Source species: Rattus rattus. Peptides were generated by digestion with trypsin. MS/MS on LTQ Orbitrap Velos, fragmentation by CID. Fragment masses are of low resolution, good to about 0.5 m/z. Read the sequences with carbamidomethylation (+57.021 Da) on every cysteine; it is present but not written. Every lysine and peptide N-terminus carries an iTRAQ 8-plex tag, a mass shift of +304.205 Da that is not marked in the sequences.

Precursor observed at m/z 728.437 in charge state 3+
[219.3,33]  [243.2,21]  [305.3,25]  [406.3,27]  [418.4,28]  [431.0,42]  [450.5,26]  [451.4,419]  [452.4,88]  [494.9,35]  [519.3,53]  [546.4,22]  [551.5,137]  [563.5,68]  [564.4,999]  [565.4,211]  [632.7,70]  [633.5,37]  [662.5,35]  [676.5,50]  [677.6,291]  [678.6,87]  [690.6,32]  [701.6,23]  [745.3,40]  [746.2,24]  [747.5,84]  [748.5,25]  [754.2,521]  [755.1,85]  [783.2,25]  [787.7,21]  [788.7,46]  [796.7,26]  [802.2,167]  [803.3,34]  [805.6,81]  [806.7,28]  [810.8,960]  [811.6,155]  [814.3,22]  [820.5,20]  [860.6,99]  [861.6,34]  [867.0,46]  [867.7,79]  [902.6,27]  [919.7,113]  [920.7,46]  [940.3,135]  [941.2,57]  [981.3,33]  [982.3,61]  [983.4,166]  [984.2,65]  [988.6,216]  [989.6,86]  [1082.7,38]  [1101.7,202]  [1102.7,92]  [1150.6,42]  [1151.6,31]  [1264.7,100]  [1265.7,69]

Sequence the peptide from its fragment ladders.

For the precursor at m/z 728.437 in charge state 3+, the neutral mass is 2182.289 Da.

The y-ion series, read from the C-terminus, with a start of 19.018 (water plus a proton):
y1 451.4: +432.4 = K(+304.21)
y2 564.4: +113.0 = L/I
y3 677.6: +113.2 = L/I
y4 805.6: +128.0 = Q
y5 919.7: +114.1 = N
y6 1082.7: +163.0 = Y
Step from the last y ion to MH+: 1100.6 = residues left unassigned

The b series goes from the N-terminus, and its starting value is a proton (1.007):
b1 418.4: +417.4 = L/I with the terminal +304.21
b3 676.5: +258.1 = perhaps E + E
b4 747.5: +71.0 = A
b5 860.6: +113.1 = L/I
b6 988.6: +128.0 = Q
b7 1101.7: +113.1 = L/I
b8 1264.7: +163.0 = Y

That gives L[gap 258.1]ALQLYNQLLK; these steps do not settle the rest. Mass does not tell L from I, so L stands for either.

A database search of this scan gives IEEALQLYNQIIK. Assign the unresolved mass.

EE accounts for the 258.1 gap (calc. 258.085).
Total: 2182.282 Da calculated, 2182.289 Da from the precursor.

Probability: 99%
Ion assignments: y1 +K (451.4), y2 +I (564.4), y3 +I (677.6), y4 +Q (805.6), y5 +N (919.7), y6 +Y (1082.7), y8++ +QL (662.5), b1 +I (418.4), b3 +EE (676.5), b4 +A (747.5), b5 +L (860.6), b6 +Q (988.6), b6++ (494.9), b7 +L (1101.7), b7++ (551.5), b8 +Y (1264.7), b10++ +NQ (754.2), b11++ +I (810.8), y2-H2O (546.4), y4-H2O (787.7), y4-NH3 (788.7), y5-NH3 (902.6), y1 M+1 (452.4), y2 M+1 (565.4), y3 M+1 (678.6), b4 M+1 (748.5), y4 M+1 (806.7), b5 M+1 (861.6), y5 M+1 (920.7), b6 M+1 (989.6), b7 M+1 (1102.7), b8 M+1 (1265.7)